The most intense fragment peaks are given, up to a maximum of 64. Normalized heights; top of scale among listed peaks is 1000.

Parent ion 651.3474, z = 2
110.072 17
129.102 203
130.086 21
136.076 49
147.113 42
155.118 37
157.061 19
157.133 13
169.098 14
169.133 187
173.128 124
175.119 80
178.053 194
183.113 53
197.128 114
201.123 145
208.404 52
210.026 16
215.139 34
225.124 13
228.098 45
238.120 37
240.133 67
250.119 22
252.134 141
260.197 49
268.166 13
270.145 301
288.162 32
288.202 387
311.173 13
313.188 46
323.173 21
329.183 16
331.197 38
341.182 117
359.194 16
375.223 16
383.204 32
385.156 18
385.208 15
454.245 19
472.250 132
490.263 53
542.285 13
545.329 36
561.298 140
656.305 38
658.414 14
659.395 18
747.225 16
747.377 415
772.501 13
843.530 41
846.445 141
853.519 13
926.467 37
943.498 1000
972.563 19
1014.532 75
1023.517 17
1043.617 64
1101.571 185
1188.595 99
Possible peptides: {"LSSAPVWASDIR": "confident, 99%"}
Theoretical neutral mass: 1300.6776 Da | Mass error: +2.1 ppm | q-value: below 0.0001 | Taxon: Amycolatopsis mediterranei | Precursor neutral mass: 1300.680 Da | Residues the ladder does not order: S9-D10
Annotated peaks:
169.098 → internal AP
169.133 → internal PV-CO
173.128 → a2
175.119 → y1
183.113 → b2-H2O
197.128 → internal PV
201.123 → b2
268.166 → internal APV
270.145 → b3-H2O
288.202 → y2
331.197 → a4
341.182 → b4-H2O
359.194 → b4
383.204 → internal PVW
454.245 → internal APVW
472.250 → y8^2+
490.263 → y4
542.285 → y10-H2O^2+
561.298 → y5
656.305 → internal PVWASD
747.377 → y6
846.445 → y7
926.467 → y8-NH3
943.498 → y8
1014.532 → y9
1101.571 → y10
1188.595 → y11
Further peaks fit a co-eluting peptide: EKAEAILGLDIK, 2+, precursor 650.38. Ions: y1 147.113, y2 260.197, b3 329.183, y3 375.223, y5 545.329, y6 658.414

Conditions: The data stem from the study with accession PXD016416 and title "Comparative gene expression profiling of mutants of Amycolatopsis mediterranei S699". The origin of the sample is Amycolatopsis mediterranei S699. The sample: material: cells. The digestion used trypsin. Instrument = Q Exactive.